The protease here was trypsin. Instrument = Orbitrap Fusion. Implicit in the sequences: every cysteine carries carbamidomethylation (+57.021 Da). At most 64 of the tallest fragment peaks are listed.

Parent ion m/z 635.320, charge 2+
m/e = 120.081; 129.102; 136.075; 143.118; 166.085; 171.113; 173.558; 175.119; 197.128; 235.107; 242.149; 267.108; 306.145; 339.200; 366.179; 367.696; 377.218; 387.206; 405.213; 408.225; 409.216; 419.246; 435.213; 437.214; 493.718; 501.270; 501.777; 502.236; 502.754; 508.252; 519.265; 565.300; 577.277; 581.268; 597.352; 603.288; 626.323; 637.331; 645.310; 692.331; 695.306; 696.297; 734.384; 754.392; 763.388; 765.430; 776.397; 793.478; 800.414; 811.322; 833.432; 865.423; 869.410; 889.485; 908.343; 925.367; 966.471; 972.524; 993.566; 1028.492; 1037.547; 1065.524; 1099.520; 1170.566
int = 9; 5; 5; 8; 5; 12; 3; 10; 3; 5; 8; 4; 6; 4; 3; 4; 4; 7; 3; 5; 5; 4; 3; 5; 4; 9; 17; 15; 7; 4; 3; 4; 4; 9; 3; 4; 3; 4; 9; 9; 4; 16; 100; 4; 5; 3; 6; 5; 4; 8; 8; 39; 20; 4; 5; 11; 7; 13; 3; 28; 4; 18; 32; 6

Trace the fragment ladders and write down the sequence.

The precursor's neutral mass is 1268.625 Da, given m/z 635.320 and charge 2+.

y ions: C-terminus first, starting mass water plus a proton (19.018):
y1 175.119: +156.101 = R
y? 637.331: +462.212 = a stretch of undetermined residues
y? 734.384: +97.053 = P
y? 865.423: +131.039 = M
y? 1028.492: +163.069 = Y
y? 1099.520: +71.028 = A
y? 1170.566: +71.046 = A
Mass difference, last y ion to MH+: 99.07 = V

b-ion ladder, read starting at the N-terminus, from a single proton (1.007):
b2 171.113: +170.106 = a mass that would fit A + V, or G + L/I
b3 242.149: +71.036 = A
b4 405.213: +163.064 = Y

That gives VAAYMP[462.212]R; these steps do not settle the rest.

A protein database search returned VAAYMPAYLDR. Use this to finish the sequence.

AYLD accounts for the 462.212 gap (calc. 462.211).
Calculated mass 1268.622 Da; observed 1268.625 Da.

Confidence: 0.99
Annotation: imm Y (136.075), a_2 (143.118), b_2 (171.113), y_1 (175.119), int. AY (235.107), b_3 (242.149), int. AAY (306.145), y_6(2+) (367.696), a_4 (377.218), b_4-H2O (387.206), b_4 (405.213), y_10-NH3(2+) (577.277), y_5 (637.331), y_6 (734.384), y_7 (865.423), y_8 (1028.492), y_9 (1099.520), y_10 (1170.566)